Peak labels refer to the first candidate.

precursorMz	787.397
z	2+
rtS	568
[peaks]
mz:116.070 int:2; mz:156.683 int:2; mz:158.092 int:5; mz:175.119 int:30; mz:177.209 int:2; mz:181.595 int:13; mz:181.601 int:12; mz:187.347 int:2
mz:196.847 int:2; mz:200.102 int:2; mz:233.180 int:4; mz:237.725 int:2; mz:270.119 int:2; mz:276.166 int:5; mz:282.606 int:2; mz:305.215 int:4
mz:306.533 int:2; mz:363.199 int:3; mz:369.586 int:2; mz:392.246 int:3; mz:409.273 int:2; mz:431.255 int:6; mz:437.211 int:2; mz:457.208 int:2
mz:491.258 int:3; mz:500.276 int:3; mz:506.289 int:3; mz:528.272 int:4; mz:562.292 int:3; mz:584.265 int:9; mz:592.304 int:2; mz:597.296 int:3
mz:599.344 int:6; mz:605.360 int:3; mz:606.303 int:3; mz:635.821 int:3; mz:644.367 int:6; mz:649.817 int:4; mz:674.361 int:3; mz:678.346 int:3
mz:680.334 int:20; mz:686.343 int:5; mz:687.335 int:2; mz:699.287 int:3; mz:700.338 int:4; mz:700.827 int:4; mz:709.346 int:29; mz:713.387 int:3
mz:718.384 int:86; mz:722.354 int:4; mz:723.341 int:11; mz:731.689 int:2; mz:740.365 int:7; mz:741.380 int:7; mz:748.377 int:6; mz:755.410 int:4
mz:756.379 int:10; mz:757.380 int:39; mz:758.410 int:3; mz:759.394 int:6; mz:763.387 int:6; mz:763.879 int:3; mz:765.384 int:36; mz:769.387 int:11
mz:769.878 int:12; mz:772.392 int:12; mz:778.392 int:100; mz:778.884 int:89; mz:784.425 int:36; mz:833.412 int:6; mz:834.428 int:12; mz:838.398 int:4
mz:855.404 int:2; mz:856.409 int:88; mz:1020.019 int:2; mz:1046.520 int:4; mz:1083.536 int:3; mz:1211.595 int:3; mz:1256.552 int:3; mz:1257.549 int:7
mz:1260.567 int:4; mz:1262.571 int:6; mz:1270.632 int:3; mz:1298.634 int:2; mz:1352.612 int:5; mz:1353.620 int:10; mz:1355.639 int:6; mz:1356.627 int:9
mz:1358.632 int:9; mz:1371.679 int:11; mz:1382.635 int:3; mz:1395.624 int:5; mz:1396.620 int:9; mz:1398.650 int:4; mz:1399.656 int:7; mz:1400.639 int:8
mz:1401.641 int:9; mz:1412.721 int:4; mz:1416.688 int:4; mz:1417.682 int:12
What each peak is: none made
Likeliest peptide: no confident match

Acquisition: The biological source of the sample is Mus musculus. Proteins were cut into peptides with trypsin. The fragmentation method was HCD, and the measurements were made on Orbitrap Eclipse.